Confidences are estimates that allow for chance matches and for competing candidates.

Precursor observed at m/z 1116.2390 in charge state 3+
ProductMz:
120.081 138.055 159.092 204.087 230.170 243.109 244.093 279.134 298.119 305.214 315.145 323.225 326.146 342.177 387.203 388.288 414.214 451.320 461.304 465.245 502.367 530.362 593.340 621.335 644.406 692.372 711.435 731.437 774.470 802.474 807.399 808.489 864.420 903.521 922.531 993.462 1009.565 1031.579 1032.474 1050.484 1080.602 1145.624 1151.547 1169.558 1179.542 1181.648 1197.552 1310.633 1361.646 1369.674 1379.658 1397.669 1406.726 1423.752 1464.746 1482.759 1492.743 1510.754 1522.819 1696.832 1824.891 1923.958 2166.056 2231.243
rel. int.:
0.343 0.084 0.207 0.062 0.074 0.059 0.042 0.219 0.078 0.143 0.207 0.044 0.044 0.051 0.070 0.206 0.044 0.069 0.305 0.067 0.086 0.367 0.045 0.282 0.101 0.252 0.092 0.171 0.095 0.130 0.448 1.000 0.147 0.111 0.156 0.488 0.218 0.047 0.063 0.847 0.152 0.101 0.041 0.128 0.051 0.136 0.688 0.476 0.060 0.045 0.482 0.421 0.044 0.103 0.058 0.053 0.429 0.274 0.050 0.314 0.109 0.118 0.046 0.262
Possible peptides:
1. (+304.21)-C(+57.02)GVADGEGFLSIWQVNQTASNPK(+304.21)PY	confident
Modifications: a TMTpro tag on the N-terminus, carbamidomethylation on C1 and a TMTpro tag on K23 | Molecular formula: C137[13C]14H230N34[15N]4O45S | Explained intensity: 85% | Bonds covered: 21 of 24 | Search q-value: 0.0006 | Specificity: one end was not made by the enzyme
Ions assigned: 808.489 y4; 1050.484 b8; 1197.552 b9; 993.462 b7; 1379.658 b11-18; 1310.633 b10; 807.399 b5; 1492.743 b12-18; 1397.669 b11; 530.362 internal PK(+304.21); 120.081 Imm-F; 1696.832 b13; 621.335 b3; 1510.754 b12; 692.372 b4; 279.134 y2; 1009.565 y6; 159.092 Imm-W; 315.145 internal WQ; 731.437 internal SNPK(+304.21); 922.531 y5; 1080.602 y7; 864.420 b6; 305.214 tag ion; 1181.648 y8; 1169.558 a9; 1923.958 b15; 1824.891 b14; 1423.752 y10; 644.406 internal NPK(+304.21); 711.435 y3; 502.367 internal PK(+304.21)-28; 387.203 internal SIW; 465.245 b1; 1032.474 b8-18; 243.109 internal NQ; 1482.759 a12; 1179.542 b9-18; 342.177 internal QVN; 1522.819 y11; 2166.056 b17; 1369.674 a11; 593.340 a3; 414.214 internal WQV; 1406.726 y10-17; 244.093 internal ADG

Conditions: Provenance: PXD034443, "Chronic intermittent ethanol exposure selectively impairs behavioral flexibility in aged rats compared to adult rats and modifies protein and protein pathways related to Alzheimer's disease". The sample material stems from Rattus norvegicus. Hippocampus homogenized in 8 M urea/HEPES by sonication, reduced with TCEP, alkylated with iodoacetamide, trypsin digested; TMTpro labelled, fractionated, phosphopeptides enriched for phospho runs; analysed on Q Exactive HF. Recorded for this sample: material: hippocampus; time: young adult (8 weeks old at start); tmt mix: ethanol gavage and water gavage rats; fraction: 8. Peptides were generated by digestion with trypsin. Instrument of acquisition: Q Exactive HF.